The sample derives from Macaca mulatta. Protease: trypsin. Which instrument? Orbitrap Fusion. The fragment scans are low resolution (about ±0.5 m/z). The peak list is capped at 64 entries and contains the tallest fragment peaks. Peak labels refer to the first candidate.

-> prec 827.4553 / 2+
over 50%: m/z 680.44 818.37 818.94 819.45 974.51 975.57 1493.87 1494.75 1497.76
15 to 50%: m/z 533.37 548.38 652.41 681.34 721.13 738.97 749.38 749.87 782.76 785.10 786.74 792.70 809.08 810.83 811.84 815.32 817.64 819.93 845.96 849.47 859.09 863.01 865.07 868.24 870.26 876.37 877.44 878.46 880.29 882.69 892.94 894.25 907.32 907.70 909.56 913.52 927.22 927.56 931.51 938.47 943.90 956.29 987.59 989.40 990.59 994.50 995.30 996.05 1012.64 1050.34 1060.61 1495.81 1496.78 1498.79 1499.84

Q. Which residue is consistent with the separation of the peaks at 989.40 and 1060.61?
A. For a gap of 71.21, the match is alanine (A), with residue mass 71.04.

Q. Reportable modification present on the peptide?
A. Affirmative: a TMTpro tag on the N-terminus.

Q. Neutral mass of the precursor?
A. The expression (m/z − 1.00728) × 2 evaluates to 1652.896 Da.

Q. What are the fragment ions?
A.
974.51  y9
533.37  b2 +(+304.21)-NN
680.44  b3 +F
876.37  b5 +PV
989.40  b6 +L
1060.61  b7 +A
652.41  a3
749.38  a4
818.37  precursor-H2O^2
681.34  b3 M+1
975.57  y9 M+1

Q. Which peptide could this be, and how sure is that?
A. (+304.21)-NNFPVLAANSFR
P(correct): 0.98